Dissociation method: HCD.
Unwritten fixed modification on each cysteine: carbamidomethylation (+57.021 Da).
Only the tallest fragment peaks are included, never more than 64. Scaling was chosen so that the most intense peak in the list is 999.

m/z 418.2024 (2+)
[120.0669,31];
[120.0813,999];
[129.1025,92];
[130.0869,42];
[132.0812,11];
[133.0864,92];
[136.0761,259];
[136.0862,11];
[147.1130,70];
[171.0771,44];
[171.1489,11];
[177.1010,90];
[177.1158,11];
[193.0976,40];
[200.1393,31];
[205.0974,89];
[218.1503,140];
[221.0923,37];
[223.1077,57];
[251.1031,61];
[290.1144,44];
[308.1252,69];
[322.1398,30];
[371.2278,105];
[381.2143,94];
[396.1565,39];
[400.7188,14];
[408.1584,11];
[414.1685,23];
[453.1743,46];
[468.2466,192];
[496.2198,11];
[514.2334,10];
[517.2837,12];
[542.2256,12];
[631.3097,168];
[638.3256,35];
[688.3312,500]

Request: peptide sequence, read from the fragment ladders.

The neutral mass of the precursor (m/z 418.2024, 2+) is 834.390 Da.

y ladder, starting at 19.018 for water plus a proton, read from the C-terminus:
y1 147.1130: +128.0952 = K
y2 218.1503: +71.0373 = A
y3 381.2143: +163.0640 = Y
y4 468.2466: +87.0323 = S
y5 631.3097: +163.0631 = Y
y6 688.3312: +57.0215 = G
MH+ - last y ion: 147.07 = F

The matching peptide is FGYSYAK; 834.391 Da is its calculated mass.

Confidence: 99%
Peak labels: y1 147.1130, y2 218.1503, y3 381.2143, y4 468.2466, y5 631.3097, y6 688.3312, b2 205.0974, y1-H2O 129.1025, y1-NH3 130.0869, y2-H2O 200.1393, a2 177.1010, int GY-CO 193.0976, int GY 221.0923, int YS-CO 223.1077, int YS 251.1031, int GYS-H2O 290.1144, int GYS 308.1252, int SYA 322.1398, int YSY-H2O 396.1565, int YSY 414.1685, F immonium 120.0813, Y immonium 136.0761